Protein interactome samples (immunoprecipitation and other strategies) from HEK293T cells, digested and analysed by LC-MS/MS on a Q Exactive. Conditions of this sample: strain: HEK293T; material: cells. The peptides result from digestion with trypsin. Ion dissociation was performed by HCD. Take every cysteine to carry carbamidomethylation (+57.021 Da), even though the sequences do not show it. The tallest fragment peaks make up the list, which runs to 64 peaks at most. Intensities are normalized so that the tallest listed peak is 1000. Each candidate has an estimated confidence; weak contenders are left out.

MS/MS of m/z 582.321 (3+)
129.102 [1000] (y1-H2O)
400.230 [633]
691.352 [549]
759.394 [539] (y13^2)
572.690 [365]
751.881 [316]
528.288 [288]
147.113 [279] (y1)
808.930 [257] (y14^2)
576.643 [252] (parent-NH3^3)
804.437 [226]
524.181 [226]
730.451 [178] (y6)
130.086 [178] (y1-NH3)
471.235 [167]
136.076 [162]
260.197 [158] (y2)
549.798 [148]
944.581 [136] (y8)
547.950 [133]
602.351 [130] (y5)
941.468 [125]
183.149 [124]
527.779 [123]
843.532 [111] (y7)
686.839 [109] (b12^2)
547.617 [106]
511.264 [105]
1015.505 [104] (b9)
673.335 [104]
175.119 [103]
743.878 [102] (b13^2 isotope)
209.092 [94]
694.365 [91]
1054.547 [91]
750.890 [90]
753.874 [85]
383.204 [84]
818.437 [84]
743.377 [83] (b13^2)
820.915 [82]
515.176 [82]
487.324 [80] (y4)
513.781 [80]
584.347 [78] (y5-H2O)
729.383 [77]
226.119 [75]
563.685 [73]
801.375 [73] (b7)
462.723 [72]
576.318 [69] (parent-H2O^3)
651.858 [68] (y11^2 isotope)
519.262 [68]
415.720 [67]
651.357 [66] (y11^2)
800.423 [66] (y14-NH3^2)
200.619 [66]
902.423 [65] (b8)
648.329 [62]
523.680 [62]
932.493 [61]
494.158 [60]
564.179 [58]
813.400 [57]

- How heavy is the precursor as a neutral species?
  Mass (neutral) 1743.941 Da, computed as (m/z − 1.00728) × 3.

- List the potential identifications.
  KVSENNETIKDNILK
Conf.: 99%
Alternatives: -
Probable second peptide in the scan: NKDRPAMQLYQPGAR, 3+, precursor 582.30. Ions: y1 (175.119), y4 (400.230), y5 (528.288), y6 (691.352), y7 (804.437), b7 (813.400), y8 (932.493), b8 (941.468), b9 (1054.547)